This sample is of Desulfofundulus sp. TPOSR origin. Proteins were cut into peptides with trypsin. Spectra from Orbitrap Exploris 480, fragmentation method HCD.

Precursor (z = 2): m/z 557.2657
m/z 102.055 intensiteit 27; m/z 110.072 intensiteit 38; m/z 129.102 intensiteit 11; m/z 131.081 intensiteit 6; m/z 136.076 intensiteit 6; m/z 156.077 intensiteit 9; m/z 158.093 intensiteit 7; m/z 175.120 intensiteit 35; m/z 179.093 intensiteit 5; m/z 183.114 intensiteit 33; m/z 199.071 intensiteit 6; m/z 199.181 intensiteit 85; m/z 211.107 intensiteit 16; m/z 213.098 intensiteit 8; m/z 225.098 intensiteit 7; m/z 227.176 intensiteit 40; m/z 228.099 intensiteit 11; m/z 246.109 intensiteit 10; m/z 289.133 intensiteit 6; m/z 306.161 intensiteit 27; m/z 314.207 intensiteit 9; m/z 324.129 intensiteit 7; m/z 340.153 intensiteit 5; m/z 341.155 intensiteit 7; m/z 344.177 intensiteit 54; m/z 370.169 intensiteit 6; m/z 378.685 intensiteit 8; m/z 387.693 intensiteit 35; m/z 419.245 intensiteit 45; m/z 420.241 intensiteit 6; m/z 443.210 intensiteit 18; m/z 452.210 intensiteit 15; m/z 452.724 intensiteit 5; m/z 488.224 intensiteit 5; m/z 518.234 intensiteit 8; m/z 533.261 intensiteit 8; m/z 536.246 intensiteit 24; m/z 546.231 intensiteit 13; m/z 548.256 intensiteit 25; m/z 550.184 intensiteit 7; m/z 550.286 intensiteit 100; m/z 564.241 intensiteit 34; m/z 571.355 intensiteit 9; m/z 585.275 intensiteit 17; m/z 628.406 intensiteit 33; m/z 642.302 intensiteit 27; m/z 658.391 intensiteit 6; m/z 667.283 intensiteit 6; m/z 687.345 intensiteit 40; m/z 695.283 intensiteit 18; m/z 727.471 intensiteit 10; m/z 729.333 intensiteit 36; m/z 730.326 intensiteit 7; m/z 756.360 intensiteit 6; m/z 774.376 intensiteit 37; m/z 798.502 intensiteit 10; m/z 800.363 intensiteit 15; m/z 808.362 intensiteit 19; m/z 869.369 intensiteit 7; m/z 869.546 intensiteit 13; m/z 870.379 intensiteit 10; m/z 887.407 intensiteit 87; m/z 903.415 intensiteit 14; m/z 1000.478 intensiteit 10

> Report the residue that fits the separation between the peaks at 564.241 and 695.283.
The spacing comes out at 131.042. That corresponds to methionine (M), residue mass 131.040.

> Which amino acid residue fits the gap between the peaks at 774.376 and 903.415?
The residue mass of glutamate (E) is 129.043, which matches the gap of 129.039.

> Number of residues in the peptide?
9 amino acid residues.

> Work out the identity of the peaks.
175.120 (y1), 306.161 (y2), 419.245 (y3), 550.286 (y4), 687.345 (y5), 344.177 (y5^2), 774.376 (y6), 387.693 (y6^2), 903.415 (y7), 452.210 (y7^2), 211.107 (b2), 340.153 (b3), 564.241 (b5), 695.283 (b6), 808.362 (b7), 158.093 (y1-NH3), 289.133 (y2-NH3), 533.261 (y4-NH3), 756.360 (y6-H2O), 378.685 (y6-H2O^2), 443.210 (y7-H2O^2), 546.231 (b5-H2O), 183.114 (a2), 536.246 (a5), 548.256 (p-H2O^2), 225.098 (SH internal), 102.055 (immonium E), 110.072 (immonium H)

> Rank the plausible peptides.
1. [Gln->pyro-Glu]-QVESHMLMR	99%

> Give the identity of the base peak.
The peak at m/z 550.286 is y4: the last 4 residues (MLMR), charge 1+.

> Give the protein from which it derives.
Protein translocase subunit SecY (secY, A0A1M6G9N7, Desulfofundulus thermosubterraneus), residues 406 to 414.

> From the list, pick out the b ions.
b2, b3, b5, b6 and b7.